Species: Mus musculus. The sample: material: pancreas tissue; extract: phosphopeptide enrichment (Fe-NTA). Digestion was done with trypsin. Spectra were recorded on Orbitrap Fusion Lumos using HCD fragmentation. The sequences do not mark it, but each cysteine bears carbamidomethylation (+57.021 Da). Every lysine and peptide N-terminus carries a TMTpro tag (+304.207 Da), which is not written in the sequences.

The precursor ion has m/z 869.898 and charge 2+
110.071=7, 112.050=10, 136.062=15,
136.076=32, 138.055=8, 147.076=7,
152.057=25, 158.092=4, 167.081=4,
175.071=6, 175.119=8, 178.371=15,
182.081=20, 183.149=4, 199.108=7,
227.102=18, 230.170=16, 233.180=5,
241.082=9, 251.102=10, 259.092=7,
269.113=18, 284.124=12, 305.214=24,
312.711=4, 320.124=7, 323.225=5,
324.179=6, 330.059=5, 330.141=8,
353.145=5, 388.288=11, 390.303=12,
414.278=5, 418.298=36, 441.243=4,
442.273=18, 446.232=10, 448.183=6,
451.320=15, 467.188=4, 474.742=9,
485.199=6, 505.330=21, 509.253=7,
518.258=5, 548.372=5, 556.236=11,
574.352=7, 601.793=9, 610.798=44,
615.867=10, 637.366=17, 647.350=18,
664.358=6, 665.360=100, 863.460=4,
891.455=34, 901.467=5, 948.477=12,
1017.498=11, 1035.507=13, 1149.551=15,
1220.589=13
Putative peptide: ISCPEGSNAYSSY 99%
Modified residues: only the fixed ones
Matched intensity: 58%
Backbone bonds with an ion: 10 of 12
Protein match: Lithostathine-1 (Reg1, P43137)
Residues: 33-45
Termini: one end was not made by the enzyme
Order not shown by the fragments: P4-E5, Y10-S11
Fragment matches:
136.076 → imm. Y
147.076 → internal SS-28
175.071 → internal SS
182.081 → y1
199.108 → internal PE-28
227.102 → internal PE
251.102 → y2-18
269.113 → y2
284.124 → internal PEG
305.214 → cleaved tag
330.141 → internal GSNA
390.303 → a1
418.298 → b1
485.199 → internal PEGSN
505.330 → b2
556.236 → internal PEGSNA
637.366 → a3
647.350 → b3-18
665.360 → b3
863.460 → a5
891.455 → b5
948.477 → b6
1017.498 → b7-18
1035.507 → b7
1149.551 → b8
1220.589 → b9